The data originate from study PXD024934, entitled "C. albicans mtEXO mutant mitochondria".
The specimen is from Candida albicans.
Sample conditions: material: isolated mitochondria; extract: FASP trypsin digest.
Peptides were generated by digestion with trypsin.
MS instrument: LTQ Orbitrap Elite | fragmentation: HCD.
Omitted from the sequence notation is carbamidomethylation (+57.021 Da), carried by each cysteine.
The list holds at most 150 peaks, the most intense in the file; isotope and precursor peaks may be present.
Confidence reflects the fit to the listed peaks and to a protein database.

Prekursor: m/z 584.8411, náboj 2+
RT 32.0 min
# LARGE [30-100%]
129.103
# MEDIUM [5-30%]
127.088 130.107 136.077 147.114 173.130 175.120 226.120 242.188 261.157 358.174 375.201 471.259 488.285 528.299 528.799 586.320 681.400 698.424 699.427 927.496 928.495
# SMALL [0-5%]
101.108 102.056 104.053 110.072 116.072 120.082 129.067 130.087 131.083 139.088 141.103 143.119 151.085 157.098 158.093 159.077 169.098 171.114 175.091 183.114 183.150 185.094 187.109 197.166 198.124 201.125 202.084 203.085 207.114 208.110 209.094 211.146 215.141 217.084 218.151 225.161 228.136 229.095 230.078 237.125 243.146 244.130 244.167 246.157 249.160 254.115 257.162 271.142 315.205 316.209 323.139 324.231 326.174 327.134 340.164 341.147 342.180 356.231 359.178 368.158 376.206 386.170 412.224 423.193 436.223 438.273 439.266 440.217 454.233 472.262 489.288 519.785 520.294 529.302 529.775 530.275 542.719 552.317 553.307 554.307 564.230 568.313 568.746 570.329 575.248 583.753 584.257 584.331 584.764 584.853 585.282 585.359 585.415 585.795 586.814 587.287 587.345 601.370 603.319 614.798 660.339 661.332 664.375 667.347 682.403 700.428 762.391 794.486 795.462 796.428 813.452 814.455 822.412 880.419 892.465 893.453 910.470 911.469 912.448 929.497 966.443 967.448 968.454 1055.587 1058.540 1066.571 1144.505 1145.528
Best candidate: IKNDPILNNK (confident)
Formula: C51H89N15O16; Precursor error: +5.5 ppm; Bond coverage: 9 of 9; Source protein: Protein channel (TOM70, Q59LZ5); Location: 609-618; Protein's organism: Candida albicans; Order not fixed by the main ion series: none
Marked peaks:
147.114,y1 +K
261.157,y2 +N
375.201,y3 +N
488.285,y4 +L
601.370,y5 +I
698.424,y6 +P
813.452,y7 +D
927.496,y8 +N
1055.587,y9 +K
528.299,y9(2+)
242.188,b2 +IK
356.231,b3 +N
471.259,b4 +D
568.313,b5 +P
681.400,b6 +I
794.486,b7 +L
129.103,y1-H2O
130.087,y1-NH3
243.146,y2-H2O
244.130,y2-NH3
358.174,y3-NH3
796.428,y7-NH3
910.470,y8-NH3
519.785,y9-NH3(2+)
225.161,b2-NH3
454.233,b4-NH3
664.375,b6-NH3
324.231,internal PIL
326.174,internal DPI
327.134,internal NDP
342.180,internal LNN
438.273,internal PILN
440.217,internal NDPI
552.317,internal PILNN
101.108,immonium K
130.107,y1-H2O iso1
359.178,y3-NH3 iso1
376.206,y3 iso1
472.262,b4 iso1
489.288,y4 iso1
528.799,y9(2+) iso1
529.302,y9(2+) iso2
682.403,b6 iso1
699.427,y6 iso1
700.428,y6 iso2
814.455,y7 iso1
911.469,y8-NH3 iso1
928.495,y8 iso1
929.497,y8 iso2